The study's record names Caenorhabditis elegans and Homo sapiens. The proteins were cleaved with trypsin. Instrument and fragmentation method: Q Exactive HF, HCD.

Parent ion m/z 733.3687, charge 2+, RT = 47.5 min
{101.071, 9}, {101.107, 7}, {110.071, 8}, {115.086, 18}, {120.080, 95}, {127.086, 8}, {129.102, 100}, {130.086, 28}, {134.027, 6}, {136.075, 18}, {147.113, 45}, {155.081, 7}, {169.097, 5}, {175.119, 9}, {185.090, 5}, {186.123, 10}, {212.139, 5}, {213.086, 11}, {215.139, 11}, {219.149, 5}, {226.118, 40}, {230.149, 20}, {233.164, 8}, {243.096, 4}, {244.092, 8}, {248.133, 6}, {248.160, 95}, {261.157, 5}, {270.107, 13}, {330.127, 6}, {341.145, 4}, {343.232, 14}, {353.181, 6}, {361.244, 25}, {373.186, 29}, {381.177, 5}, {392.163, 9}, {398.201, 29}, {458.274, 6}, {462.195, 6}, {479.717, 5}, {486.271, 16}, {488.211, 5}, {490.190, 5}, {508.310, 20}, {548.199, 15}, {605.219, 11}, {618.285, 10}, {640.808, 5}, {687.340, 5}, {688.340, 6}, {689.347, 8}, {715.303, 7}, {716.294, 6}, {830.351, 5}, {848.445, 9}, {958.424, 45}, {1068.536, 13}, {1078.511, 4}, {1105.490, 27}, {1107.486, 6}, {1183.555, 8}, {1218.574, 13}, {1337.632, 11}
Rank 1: KGPDGYDPQFITK [very strong, 99%]
PTMs: none | Mass error: -1.4 ppm | Bonds covered: 9 of 12 | Source protein: Helicase MOV-10 (MOV10, Q9HCE1) | Precursor neutral mass: 1464.723 Da
Peaks accounted for: imm Q (101.071), a1 (101.107), imm F (120.080), int. GP-CO (127.086), y1-H2O (129.102), y1-NH3 (130.086), imm Y (136.075), y1 (147.113), int. GP (155.081), b2-NH3 (169.097), int. PD-CO (185.090), b2 (186.123), int. PD (213.086), int. IT (215.139), int. PQ (226.118), y2-H2O (230.149), int. FI-CO (233.164), y2 (248.160), int. FI (261.157), int. GPD (270.107), int. DPQ (341.145), y3-H2O (343.232), y3 (361.244), int. PQF (373.186), b4-NH3 (381.177), b4 (398.201), b9(2+) (479.717), int. PQFI (486.271), int. DPQF (488.211), y4 (508.310), int. PDGYD (548.199), b6 (618.285), y11(2+) (640.808), b7-H2O (715.303), y7 (848.445), b9 (958.424), y9 (1068.536), b10 (1105.490), y10 (1183.555), b11 (1218.574), y12 (1337.632)